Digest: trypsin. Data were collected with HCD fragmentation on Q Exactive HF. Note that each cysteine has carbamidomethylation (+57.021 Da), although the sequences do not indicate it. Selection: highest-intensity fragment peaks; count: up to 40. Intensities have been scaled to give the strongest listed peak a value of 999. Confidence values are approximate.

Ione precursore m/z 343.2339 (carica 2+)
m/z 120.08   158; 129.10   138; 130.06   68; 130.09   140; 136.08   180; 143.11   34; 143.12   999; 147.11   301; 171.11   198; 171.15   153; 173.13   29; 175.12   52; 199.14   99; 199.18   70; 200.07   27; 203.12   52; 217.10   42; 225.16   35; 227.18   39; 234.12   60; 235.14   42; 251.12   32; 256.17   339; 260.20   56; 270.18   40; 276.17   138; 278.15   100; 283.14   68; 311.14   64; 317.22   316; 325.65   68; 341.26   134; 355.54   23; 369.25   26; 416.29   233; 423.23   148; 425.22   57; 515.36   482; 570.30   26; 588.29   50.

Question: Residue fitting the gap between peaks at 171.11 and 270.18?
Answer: For a gap of 99.07, the match is valine (V), with residue mass 99.07.

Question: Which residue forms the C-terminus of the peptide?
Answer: K, that is, lysine.

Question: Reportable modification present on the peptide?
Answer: No modifications to list.

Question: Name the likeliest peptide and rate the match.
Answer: GIVVGIK
Estimated probability: 98%
Competing matches: none in contention

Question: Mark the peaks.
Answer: 147.11 [y1], 260.20 [y2], 317.22 [y3], 416.29 [y4], 515.36 [y5], 171.11 [b2], 270.18 [b3], 369.25 [b4], 129.10 [y1-H2O], 130.09 [y1-NH3], 143.12 [a2], 341.26 [a4], 171.15 [VV-CO internal], 199.14 [VV internal], 256.17 [VVG internal]

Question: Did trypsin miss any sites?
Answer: It has none.